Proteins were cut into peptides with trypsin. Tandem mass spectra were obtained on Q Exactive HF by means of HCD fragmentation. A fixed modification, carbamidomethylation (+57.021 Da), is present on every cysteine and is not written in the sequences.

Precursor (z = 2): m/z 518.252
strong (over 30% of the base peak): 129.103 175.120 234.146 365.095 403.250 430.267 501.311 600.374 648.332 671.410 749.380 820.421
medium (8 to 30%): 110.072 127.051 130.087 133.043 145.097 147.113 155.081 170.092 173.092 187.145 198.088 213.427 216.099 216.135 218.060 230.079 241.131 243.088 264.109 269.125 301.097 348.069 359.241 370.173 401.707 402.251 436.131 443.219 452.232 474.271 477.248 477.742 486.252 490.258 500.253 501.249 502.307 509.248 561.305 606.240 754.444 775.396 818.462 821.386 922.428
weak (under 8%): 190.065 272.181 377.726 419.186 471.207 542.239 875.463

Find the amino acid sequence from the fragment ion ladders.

Taking the precursor at m/z 518.252 with its charge of 2+, we get a neutral mass of 1034.489 Da.

y series, C-terminal end first, starting from the mass of water plus a proton (19.018):
y1 147.113: +128.095 = K
y2 234.146: +87.033 = S
y4 430.267: +196.121 = a gap that may be P + V (this step gives no order)
y6 600.374: +170.107 = a gap that may be A + V, or G + L/I (this step gives no order)
y7 671.410: +71.036 = A
y9 875.463: +204.053 = a gap that may be G + M(+15.99) (this step gives no order)
Taking the last y ion from MH+ leaves 160.03 = C(+57.02)

b series | from N-terminus | start H+ (1.007):
b2 218.060: +217.053 = a gap that may be C(+57.02) + G (this step gives no order)
b3 365.095: +147.035 = M(+15.99)
b4 436.131: +71.036 = A
b6 606.240: +170.109 = a gap that may be A + V, or G + L/I (this step gives no order)

Given the precursor mass, the b ion at 218.060 and the y ion at 875.463 break bonds that are 57.02 apart: G

Combined: CGM[+15.9949]A[gap 170.109][gap 196.121]SK. These steps give only the mass of each gap.

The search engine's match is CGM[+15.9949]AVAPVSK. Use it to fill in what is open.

Gap 170.109 -> VA (170.106)
Gap 196.121 -> PV (196.121)
Peptide mass: 1034.489 Da (calculated).

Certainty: 0.99
Assignments: y4 = 430.267, y7 = 671.410, y2 = 234.146, y1-H2O = 129.103, y6 = 600.374, b3 = 365.095, y1 = 147.113, a1 = 133.043, b2 = 218.060, precursor-H2O²⁺ = 509.248, b3-CH4SO = 301.097, precursor-CH4SO²⁺ = 486.252, b4 = 436.131, y1-NH3 = 130.087, y8-CH4SO = 754.444, y2-H2O = 216.135, b6 = 606.240, b6-CH4SO = 542.239, y9 = 875.463, a2 = 190.065